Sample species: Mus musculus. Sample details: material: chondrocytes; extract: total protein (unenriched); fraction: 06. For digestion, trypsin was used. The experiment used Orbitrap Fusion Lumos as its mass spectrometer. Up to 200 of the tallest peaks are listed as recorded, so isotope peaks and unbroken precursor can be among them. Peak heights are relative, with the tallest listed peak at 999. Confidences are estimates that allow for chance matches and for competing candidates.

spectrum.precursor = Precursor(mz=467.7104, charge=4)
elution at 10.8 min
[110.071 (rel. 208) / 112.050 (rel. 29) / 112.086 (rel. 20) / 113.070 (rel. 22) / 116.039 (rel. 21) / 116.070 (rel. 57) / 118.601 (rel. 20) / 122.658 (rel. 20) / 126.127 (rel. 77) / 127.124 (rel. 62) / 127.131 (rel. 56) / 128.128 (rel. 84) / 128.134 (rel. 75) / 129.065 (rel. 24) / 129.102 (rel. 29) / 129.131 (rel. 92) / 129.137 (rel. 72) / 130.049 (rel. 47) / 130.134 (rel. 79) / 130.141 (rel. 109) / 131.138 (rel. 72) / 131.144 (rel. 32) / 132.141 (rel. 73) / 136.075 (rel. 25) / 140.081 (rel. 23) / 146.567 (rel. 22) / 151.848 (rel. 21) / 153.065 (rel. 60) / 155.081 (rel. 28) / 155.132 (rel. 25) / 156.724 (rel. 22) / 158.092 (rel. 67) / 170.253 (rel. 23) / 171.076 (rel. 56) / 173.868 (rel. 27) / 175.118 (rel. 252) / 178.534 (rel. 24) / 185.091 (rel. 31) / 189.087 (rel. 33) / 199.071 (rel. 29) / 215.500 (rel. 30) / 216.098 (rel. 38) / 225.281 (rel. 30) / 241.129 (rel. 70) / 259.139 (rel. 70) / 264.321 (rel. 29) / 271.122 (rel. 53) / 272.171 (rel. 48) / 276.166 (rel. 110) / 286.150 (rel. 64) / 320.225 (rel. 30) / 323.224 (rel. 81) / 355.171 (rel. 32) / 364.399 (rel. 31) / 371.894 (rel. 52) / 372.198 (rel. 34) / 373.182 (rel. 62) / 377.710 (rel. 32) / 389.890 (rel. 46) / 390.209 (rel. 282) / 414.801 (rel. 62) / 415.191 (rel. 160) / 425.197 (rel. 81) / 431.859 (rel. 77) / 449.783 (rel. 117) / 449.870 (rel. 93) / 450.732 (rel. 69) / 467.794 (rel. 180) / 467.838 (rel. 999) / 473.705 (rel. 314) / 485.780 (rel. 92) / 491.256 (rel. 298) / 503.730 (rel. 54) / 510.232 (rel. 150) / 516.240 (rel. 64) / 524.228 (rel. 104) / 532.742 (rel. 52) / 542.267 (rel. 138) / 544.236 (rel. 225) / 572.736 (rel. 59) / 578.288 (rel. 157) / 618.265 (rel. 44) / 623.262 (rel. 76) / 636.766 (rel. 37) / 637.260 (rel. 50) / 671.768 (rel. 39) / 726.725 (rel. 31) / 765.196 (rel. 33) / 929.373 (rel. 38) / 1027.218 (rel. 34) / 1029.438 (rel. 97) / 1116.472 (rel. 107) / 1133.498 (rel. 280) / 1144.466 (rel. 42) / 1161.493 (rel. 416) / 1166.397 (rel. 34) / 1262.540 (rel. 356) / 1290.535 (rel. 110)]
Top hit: REEEMRDTNESTNTR, firm
Mods: none | Chemical formula: C70H118N26O32S | Monoisotopic mass: 1866.8126 Da | Precursor mass error: -0.1 ppm | Intensity explained: 55% | Bond coverage: 11 of 14 | Taxon: Mus musculus
Identified fragments: 112.086 (imm. R-NH3) | 126.127 (tag reporter) | 127.124 (tag reporter) | 127.131 (tag reporter) | 128.128 (tag reporter) | 128.134 (tag reporter) | 129.131 (tag reporter) | 129.137 (tag reporter) | 130.134 (tag reporter) | 130.141 (tag reporter) | 131.138 (tag reporter) | 131.144 (tag reporter) | 132.141 (tag reporter) | 158.092 (y1-NH3) | 171.076 (internal ST-H2O) | 175.118 (y1) | 189.087 (internal ST) | 216.098 (internal TN) | 259.139 (y2-NH3) | 276.166 (y2) | 286.150 (b2) | 372.198 (y3-H2O) | 373.182 (y3-NH3) | 390.209 (y3) | 415.191 (b3) | 473.705 (b7^2) | 491.256 (y4) | 516.240 (a4) | 524.228 (b8^2) | 544.236 (b4) | 572.736 (b9-NH3^2) | 578.288 (y5) | 636.766 (b10-H2O^2) | 637.260 (b10-NH3^2) | 929.373 (b7-NH3) | 1029.438 (b8-H2O) | 1133.498 (a9) | 1144.466 (b9-NH3) | 1161.493 (b9) | 1262.540 (a10) | 1290.535 (b10)